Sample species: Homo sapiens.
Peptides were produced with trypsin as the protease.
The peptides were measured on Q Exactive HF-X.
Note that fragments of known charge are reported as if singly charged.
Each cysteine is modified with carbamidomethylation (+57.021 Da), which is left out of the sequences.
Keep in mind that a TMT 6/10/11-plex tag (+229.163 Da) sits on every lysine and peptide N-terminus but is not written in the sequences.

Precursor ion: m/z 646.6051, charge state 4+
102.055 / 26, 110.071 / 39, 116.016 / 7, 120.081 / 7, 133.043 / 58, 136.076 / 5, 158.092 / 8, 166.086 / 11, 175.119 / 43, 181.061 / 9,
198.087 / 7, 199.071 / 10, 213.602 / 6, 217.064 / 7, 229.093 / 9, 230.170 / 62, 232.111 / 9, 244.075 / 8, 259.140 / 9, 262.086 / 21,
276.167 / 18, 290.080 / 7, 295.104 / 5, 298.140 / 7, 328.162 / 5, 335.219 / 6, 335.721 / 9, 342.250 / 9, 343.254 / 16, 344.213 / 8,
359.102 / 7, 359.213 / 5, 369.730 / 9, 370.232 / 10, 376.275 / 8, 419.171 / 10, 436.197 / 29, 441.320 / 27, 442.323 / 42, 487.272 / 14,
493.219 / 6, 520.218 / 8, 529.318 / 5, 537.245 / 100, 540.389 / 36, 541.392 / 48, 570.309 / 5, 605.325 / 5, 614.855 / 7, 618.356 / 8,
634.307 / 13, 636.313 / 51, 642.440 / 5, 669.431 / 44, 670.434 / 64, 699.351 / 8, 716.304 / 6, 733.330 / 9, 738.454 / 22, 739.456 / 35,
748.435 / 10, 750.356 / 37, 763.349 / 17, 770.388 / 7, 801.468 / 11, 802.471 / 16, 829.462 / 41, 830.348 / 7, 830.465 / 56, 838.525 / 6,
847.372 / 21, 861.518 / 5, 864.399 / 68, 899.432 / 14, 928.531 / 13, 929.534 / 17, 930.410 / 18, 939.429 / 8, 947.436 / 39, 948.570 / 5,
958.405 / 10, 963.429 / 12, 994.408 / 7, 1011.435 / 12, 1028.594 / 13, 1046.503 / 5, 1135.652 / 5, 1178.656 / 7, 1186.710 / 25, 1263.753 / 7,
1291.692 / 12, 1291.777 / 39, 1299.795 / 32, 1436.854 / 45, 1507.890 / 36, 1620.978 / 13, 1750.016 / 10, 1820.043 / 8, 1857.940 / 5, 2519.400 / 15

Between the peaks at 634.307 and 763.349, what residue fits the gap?
Difference 129.042, in line with glutamate (E) (residue mass 129.043).

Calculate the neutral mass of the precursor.
From (m/z − 1.00728) × 4 we get 2582.391 Da.

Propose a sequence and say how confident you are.
  EQM[Oxidation]EAEIAHLKQENGILR | confident, 99%

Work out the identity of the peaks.
y1 at 175.119, y8 at 1186.710, y9 at 1299.795, y10 at 1436.854, y11 at 1507.890, y12 at 1620.978, y13 at 1750.016, b1 at 359.213, b2 at 487.272, b3 at 634.307, b4 at 763.349, b6 at 963.429, b10 2+ at 699.351, y1-NH3 at 158.092, y12-NH3 2+ at 802.471, b3-CH4SO at 570.309, b5-CH4SO at 770.388, b6-CH4SO at 899.432, E immonium at 102.055, H immonium at 110.071, intact tag at 230.170

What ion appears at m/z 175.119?
Identity of m/z 175.119: y1 - the last residue (R), charge 1+.

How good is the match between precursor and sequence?
Against the calculated m/z of 646.6046, the error is +0.8 ppm.

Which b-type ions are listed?
b1, b2, b3, b4, b6 and b10.

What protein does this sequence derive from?
Kinectin (KTN1, Q86UP2), residues 413 to 430.